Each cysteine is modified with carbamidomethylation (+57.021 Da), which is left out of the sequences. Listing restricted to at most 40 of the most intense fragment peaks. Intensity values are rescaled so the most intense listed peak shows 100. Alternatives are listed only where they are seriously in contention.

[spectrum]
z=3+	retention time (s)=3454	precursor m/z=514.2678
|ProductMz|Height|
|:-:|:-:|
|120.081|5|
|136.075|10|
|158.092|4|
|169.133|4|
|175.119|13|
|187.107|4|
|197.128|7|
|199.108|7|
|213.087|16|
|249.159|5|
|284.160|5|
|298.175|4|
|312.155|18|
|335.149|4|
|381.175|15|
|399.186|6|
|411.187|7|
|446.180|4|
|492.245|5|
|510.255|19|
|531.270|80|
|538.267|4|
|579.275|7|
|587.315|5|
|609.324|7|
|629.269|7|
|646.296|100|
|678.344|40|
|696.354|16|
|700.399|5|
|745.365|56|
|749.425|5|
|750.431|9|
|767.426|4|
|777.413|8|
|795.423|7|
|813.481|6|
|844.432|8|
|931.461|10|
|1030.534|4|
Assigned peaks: 120.081 = imm F, 158.092 = y1-17, 175.119 = y1, 678.344 = y5
Likeliest peptide: LGKRSSSM(ox)FELNR
Est. probability: 60%
Alternatives: n/a
Precursor neutral mass: 1539.782 Da

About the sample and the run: The sample was sourced from Schistosoma mansoni. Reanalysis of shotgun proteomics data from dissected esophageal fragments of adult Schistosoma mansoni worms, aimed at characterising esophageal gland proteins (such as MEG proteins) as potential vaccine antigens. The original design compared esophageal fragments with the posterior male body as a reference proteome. Dissected worm fragments were sonicated, denatured with RapiGest, reduced, alkylated and trypsin-digested; 700 ng of peptides per run were separated over a 90 min gradient on a Q Exactive HF in positive mode with Top16 DDA. Digestion protease: trypsin. The mass spectrometer used for acquisition was Q Exactive HF.